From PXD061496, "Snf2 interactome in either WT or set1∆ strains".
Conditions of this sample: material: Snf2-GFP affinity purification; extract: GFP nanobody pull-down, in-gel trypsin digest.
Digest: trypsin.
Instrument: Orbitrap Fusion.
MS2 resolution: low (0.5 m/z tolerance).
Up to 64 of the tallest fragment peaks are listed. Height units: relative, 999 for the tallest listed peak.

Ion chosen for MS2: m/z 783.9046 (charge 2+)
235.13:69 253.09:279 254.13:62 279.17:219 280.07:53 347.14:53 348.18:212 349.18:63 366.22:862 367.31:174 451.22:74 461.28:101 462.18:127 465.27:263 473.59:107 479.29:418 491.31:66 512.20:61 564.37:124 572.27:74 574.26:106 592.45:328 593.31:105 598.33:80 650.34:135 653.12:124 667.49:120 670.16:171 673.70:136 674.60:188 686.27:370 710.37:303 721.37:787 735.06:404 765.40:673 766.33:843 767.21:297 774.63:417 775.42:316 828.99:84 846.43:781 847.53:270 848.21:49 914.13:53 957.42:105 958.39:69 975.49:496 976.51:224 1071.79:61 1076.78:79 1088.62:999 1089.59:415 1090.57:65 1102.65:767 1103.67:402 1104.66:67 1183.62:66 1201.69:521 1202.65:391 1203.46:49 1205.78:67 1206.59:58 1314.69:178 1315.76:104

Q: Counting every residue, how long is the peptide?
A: Residue count: 13.

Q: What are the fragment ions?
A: y4 491.31, y7 +PEE 846.43, y8 +E 975.49, y9 +I 1088.62, y10 +I 1201.69, y11 +L 1314.69, b2 +DH 253.09, b3 +L 366.22, b4 +I 479.29, b5 +I 592.45, b6 +E 721.37, b10 1205.78, b11 2+ +K 667.49, y8-H2O 957.42, y10-H2O 1183.62, b2-H2O 235.13, b3-H2O 348.18, b4-H2O 461.28, b5-H2O 574.26, a4 451.22, a5 564.37, precursor-H2O 2+ 774.63, b3 13C 367.31, b5 13C 593.31, y7 13C 847.53, y8 13C 976.51, y9 13C 1089.59, y10 13C 1202.65, b10 13C 1206.59, y11 13C 1315.76

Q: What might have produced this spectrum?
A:
1. DHLIIEPEEEKSK (confidence 99%)

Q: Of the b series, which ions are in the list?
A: b2, b3, b4, b5, b6, b10 and b11.

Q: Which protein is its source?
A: Actin-like protein ARP9 (ARP9, Q05123), residues 356 to 368.

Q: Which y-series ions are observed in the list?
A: y4, y7, y8, y9, y10 and y11.

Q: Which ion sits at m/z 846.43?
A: m/z 846.43 = y7; the last 7 residues (PEEEKSK), charge 1+.